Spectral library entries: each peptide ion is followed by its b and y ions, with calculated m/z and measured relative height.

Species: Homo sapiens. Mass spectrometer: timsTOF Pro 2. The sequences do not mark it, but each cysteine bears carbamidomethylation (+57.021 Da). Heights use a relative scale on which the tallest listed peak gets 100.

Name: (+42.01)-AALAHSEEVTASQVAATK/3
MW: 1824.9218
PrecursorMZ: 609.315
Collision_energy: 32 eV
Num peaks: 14
248.160 50 y2
319.198 53 y3
369.213 60 b4
390.235 100 y4
489.303 93 y5
506.272 11 b5
526.256 13 b10²⁺
617.362 32 y6
704.394 56 y7
718.854 53 b14²⁺
775.431 48 y8
876.479 27 y9
975.547 22 y10
1233.632 11 y12

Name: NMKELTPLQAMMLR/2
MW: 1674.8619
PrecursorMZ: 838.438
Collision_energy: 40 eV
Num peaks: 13
374.186 91 b3
419.243 41 y3
503.228 91 b4
550.284 43 y4
616.312 18 b5
621.321 100 y5
717.360 73 b6
959.516 38 y8
1060.564 79 y9
1173.648 38 y10
1302.691 39 y11
1430.786 52 y12
1501.758 43 b13

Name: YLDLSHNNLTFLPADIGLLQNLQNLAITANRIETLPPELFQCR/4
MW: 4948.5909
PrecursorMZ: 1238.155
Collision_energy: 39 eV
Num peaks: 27
523.758 61 y8²⁺
659.825 74 b11²⁺
716.367 65 b12²⁺
751.887 29 y12²⁺
857.925 11 b15²⁺
886.959 100 y14²⁺
914.467 24 b16²⁺
922.478 34 y15²⁺
942.978 12 b17²⁺
973.002 71 y16²⁺
999.520 11 b18²⁺
1046.509 27 y8
1056.062 13 b19²⁺
1070.526 23 b9
1178.626 24 y20²⁺
1233.655 43 b22²⁺
1242.655 14 y21²⁺
1299.197 50 y22²⁺
1318.643 11 b11
1356.219 75 y23²⁺
1411.248 12 b25²⁺
1420.248 27 y24²⁺
1431.727 15 b12
1446.766 42 b26²⁺
1476.790 11 y25²⁺
1503.308 25 b27²⁺
1561.843 33 y27²⁺

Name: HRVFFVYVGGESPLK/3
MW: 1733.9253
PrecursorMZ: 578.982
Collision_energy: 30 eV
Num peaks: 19
270.656 39 b4²⁺
294.167 52 b2
344.187 45 y7²⁺
344.190 16 b5²⁺
357.250 24 y3
393.236 77 b3
393.721 37 y8²⁺
393.724 14 b6²⁺
444.282 33 y4
475.256 34 b7²⁺
540.304 28 b4
630.346 7 y6
687.367 100 y7
687.373 49 b5
786.436 42 y8
786.441 31 b6
949.499 18 y9
949.504 79 b7
1195.636 17 y11

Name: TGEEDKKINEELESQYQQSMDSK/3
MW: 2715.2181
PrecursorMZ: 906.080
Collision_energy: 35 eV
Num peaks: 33
349.172 43 y3
417.162 14 b4
480.212 83 y4
532.189 12 b5
557.745 83 y9²⁺
567.244 100 y5
572.778 73 b10²⁺
601.261 70 y10²⁺
637.299 77 b11²⁺
660.284 83 b6
693.841 69 b12²⁺
695.303 12 y6
758.362 55 b13²⁺
788.378 26 b7
801.878 49 b14²⁺
823.361 42 y7
865.908 12 b15²⁺
901.463 57 b8
908.389 40 y15²⁺
947.439 36 b16²⁺
986.425 40 y8
1011.469 40 b17²⁺
1075.498 25 b18²⁺
1093.026 58 y18²⁺
1114.483 50 y9
1119.014 29 b19²⁺
1150.539 36 y19²⁺
1184.534 14 b20²⁺
1201.515 30 y10
1242.048 50 b21²⁺
1330.558 48 y11
1443.642 12 y12
1515.717 15 b13